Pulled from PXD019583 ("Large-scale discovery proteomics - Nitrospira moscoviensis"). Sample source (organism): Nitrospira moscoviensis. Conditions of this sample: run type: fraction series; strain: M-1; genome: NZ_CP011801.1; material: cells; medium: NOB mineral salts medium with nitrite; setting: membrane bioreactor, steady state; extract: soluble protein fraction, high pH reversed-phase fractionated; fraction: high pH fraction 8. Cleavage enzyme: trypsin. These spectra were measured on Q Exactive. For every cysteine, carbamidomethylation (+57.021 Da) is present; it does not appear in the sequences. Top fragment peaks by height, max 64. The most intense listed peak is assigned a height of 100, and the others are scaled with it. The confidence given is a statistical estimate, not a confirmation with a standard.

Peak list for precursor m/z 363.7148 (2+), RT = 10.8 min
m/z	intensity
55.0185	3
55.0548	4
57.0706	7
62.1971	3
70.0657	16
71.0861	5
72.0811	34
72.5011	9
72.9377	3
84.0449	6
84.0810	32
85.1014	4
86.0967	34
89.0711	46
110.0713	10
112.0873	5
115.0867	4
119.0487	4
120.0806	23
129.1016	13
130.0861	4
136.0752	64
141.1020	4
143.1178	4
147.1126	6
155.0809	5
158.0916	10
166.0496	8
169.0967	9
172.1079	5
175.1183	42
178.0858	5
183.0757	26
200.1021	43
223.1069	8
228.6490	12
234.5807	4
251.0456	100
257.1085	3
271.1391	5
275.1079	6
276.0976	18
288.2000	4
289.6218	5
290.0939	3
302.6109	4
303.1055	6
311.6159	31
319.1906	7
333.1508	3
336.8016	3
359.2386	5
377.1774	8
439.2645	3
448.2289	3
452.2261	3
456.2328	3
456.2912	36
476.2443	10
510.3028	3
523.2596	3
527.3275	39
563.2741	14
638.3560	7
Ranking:
  AQAPALR (99%)
Modifications: none
Chemical formula: C31H55N11O9
Calculated mass: 725.4184 Da
Mass error: -4.6 ppm
Share of listed intensity explained: 35%
Backbone bonds with an ion: 5 of 6
From protein: DUF262 domain-containing protein (NITMOv2_3340, A0A0K2GFJ8)
Protein positions: 108-114
Organism: Nitrospira moscoviensis
Measured neutral mass: 725.415 Da
Labelled peaks:
55.0185	3	?
55.0548	4	?
57.0706	7	?
62.1971	3	?
70.0657	16	P immonium
71.0861	5	?
72.0811	34	?
72.5011	9	?
72.9377	3	?
84.0449	6	Q-NH3 immonium
84.0810	32	?
85.1014	4	?
86.0967	34	L/I immonium
89.0711	46	?
110.0713	10	?
112.0873	5	R-NH3 immonium
115.0867	4	?
119.0487	4	?
120.0806	23	?
129.1016	13	?
130.0861	4	?
136.0752	64	?
141.1020	4	?
143.1178	4	?
147.1126	6	?
155.0809	5	?
158.0916	10	y1-NH3
166.0496	8	?
169.0967	9	?
172.1079	5	a2
175.1183	42	y1
178.0858	5	?
183.0757	26	b2-NH3
200.1021	43	b2
223.1069	8	?
228.6490	12	y4++
234.5807	4	?
251.0456	100	?
257.1085	3	?
271.1391	5	b3
275.1079	6	?
276.0976	18	?
288.2000	4	y2
289.6218	5	?
290.0939	3	?
302.6109	4	?
303.1055	6	?
311.6159	31	?
319.1906	7	?
333.1508	3	?
336.8016	3	?
359.2386	5	y3
377.1774	8	?
439.2645	3	y4-NH3
448.2289	3	?
452.2261	3	?
456.2328	3	?
456.2912	36	y4
476.2443	10	?
510.3028	3	y5-NH3
523.2596	3	?
527.3275	39	y5
563.2741	14	?
638.3560	7	y6-NH3